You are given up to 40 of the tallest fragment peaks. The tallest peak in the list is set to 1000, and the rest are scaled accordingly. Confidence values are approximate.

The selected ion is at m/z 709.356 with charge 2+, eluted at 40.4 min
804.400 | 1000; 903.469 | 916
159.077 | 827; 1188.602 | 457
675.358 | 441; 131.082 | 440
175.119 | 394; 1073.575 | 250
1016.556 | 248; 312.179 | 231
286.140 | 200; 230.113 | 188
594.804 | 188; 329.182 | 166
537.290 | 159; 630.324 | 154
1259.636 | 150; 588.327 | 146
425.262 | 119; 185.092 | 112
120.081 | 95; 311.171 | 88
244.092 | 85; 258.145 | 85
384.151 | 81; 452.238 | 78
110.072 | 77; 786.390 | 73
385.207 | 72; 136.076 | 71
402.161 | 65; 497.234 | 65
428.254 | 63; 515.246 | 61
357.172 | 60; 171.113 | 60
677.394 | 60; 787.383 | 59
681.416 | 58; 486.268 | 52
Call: SAAN(deam)GLVESYLHR, probability 99%
Modifications: deamidation on N4
Elemental formula: C61H96N18O21
Intensity explained: 89%
Backbone bonds with an ion: 11 of 12
Order not fixed by the main ion series: S1-A2
Matched peaks: 804.400 -> y6 | 903.469 -> y7 | 159.077 -> b2 | 1188.602 -> y10 | 675.358 -> y5 | 131.082 -> a2 | 175.119 -> y1 | 1073.575 -> y9 | 1016.556 -> y8 | 312.179 -> y2 | 286.140 -> N(deam)GL internal | 230.113 -> b3 | 594.804 -> y10(2+) | 537.290 -> y9(2+) | 630.324 -> y11(2+) | 1259.636 -> y11 | 588.327 -> y4 | 425.262 -> y3 | 244.092 -> AN(deam)G internal | 384.151 -> b5-H2O | 452.238 -> y7(2+) | 110.072 -> imm(H) | 786.390 -> y6-H2O | 385.207 -> N(deam)GLV internal | 136.076 -> imm(Y) | 402.161 -> b5 | 497.234 -> b6-H2O | 515.246 -> b6 | 171.113 -> GL internal

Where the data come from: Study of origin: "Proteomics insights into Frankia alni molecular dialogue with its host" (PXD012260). The sample analysed here came from Frankia alni ACN14a. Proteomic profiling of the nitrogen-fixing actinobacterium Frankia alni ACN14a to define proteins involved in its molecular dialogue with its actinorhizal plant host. Sample conditions: strain: ACN14a. The protease used was trypsin. The mass spectrometer was Q Exactive.